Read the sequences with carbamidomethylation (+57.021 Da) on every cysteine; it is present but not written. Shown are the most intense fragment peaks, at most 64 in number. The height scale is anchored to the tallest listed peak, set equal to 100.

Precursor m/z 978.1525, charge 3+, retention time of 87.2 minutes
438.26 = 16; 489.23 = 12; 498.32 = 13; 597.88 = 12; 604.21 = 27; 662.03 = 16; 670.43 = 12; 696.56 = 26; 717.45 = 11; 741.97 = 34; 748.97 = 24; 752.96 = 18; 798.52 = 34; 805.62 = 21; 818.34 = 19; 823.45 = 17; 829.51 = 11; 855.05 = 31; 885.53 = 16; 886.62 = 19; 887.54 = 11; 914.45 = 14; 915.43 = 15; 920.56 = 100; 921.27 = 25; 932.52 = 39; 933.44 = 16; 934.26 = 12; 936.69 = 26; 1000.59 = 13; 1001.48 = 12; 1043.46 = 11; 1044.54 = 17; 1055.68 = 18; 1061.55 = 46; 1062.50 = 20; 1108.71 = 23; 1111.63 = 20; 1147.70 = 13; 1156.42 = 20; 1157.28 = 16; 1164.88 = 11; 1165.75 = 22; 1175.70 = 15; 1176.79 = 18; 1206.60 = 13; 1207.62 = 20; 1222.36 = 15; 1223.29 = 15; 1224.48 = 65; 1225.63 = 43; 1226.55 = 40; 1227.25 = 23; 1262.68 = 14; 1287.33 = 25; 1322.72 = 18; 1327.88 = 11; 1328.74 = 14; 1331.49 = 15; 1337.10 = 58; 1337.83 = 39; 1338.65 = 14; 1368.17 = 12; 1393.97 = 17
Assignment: VVIVFHQPNCGACILYENTIDEVNK (0.99)
Modifications: only the fixed ones; Formula: C129H202N34O40S2; Monoisotopic mass: 2931.4259 Da; Intensity explained: 62%; Backbone bonds with an ion: 16 of 24; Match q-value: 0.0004; Protein's organism: Mesomycoplasma hyopneumoniae; Termini: one end was not made by the enzyme
Peak assignments:
438.26 = 16 "?"; 489.23 = 12 "y4"; 498.32 = 13 "?"; 597.88 = 12 "b10^2"; 604.21 = 27 "y5"; 662.03 = 16 "b12^2"; 670.43 = 12 "?"; 696.56 = 26 "?"; 717.45 = 11 "y6"; 741.97 = 34 "b13^2"; 748.97 = 24 "?"; 752.96 = 18 "?"; 798.52 = 34 "b14^2"; 805.62 = 21 "?"; 818.34 = 19 "y7"; 823.45 = 17 "b7"; 829.51 = 11 "?"; 855.05 = 31 "b15^2"; 885.53 = 16 "?"; 886.62 = 19 "?"; 887.54 = 11 "?"; 914.45 = 14 "y8-H2O"; 915.43 = 15 "y8-NH3"; 920.56 = 100 "b8"; 921.27 = 25 "?"; 932.52 = 39 "y8"; 933.44 = 16 "y8 M+1"; 934.26 = 12 "?"; 936.69 = 26 "b16^2"; 1000.59 = 13 "?"; 1001.48 = 12 "?"; 1043.46 = 11 "y9-H2O"; 1044.54 = 17 "y9-NH3"; 1055.68 = 18 "y18^2"; 1061.55 = 46 "y9"; 1062.50 = 20 "y9 M+1"; 1108.71 = 23 "b19^2"; 1111.63 = 20 "?"; 1147.70 = 13 "?"; 1156.42 = 20 "?"; 1157.28 = 16 "?"; 1164.88 = 11 "?"; 1165.75 = 22 "?"; 1175.70 = 15 "?"; 1176.79 = 18 "?"; 1206.60 = 13 "y10-H2O"; 1207.62 = 20 "y10-NH3"; 1222.36 = 15 "?"; 1223.29 = 15 "?"; 1224.48 = 65 "y10"; 1225.63 = 43 "y10 M+1"; 1226.55 = 40 "?"; 1227.25 = 23 "?"; 1262.68 = 14 "?"; 1287.33 = 25 "b22^2"; 1322.72 = 18 "b12"; 1327.88 = 11 "b23-H2O^2"; 1328.74 = 14 "?"; 1331.49 = 15 "?"; 1337.10 = 58 "b23^2"; 1337.83 = 39 "y11"; 1338.65 = 14 "y11 M+1"; 1368.17 = 12 "?"; 1393.97 = 17 "b24^2"

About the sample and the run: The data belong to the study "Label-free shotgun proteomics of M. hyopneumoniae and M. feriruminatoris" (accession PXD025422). The study covers Mesomycoplasma hyopneumoniae 232 and Mycoplasma feriruminatoris. Sample details: strain: 232; material: cells; medium: Hayflick medium without glucose with 0.5% sodium pyruvate; time: 48 h growth. The protease here was trypsin. These are CID spectra acquired on LTQ Orbitrap Velos. Low-resolution MS/MS; allow 0.5 m/z on fragment masses.